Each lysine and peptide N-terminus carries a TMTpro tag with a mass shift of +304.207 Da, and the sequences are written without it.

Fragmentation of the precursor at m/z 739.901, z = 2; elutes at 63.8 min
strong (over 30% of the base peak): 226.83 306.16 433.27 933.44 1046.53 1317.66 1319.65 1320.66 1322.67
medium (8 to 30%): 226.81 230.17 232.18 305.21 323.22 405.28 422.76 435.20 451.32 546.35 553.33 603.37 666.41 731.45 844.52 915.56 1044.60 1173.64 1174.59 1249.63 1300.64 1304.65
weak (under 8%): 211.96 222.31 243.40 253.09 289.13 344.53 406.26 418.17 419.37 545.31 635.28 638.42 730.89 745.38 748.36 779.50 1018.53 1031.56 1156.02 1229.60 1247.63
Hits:
#1 QIGQLAEEMR [99%]
Chemical formula: C56[13C]7H108N16[15N]2O20S; Share of listed intensity explained: 32%; Backbone bonds with an ion: 8 of 9; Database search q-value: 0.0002; From protein: Histidine kinase domain-containing protein (Bd3491, Q6MHP9); Position in protein: 220-229; Observed mass: 1477.787 Da
Matched peaks:
289.13	y(2)-NH3
305.21	tag ion
306.16	y(2)
405.28	a(1)
418.17	y(3)-NH3
433.27	b(1)
435.20	y(3)
546.35	b(2)
603.37	b(3)
635.28	y(5)
730.89	precursor-H2O(2+)
748.36	y(6)
844.52	b(5)
915.56	b(6)
933.44	y(8)
1044.60	b(7)
1046.53	y(9)
1173.64	b(8)

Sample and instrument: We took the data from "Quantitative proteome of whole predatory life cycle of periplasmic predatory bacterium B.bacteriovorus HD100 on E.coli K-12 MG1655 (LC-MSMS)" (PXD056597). Sample source (organism): Bdellovibrio bacteriovorus HD100. Experimental condition: strain: HD100 and K-12 MG1655; material: cell pellet; genotype: wild type; medium: Ca/HEPES buffer. The enzyme used for digestion was trypsin. Measurements were performed with Orbitrap Fusion Lumos as the instrument.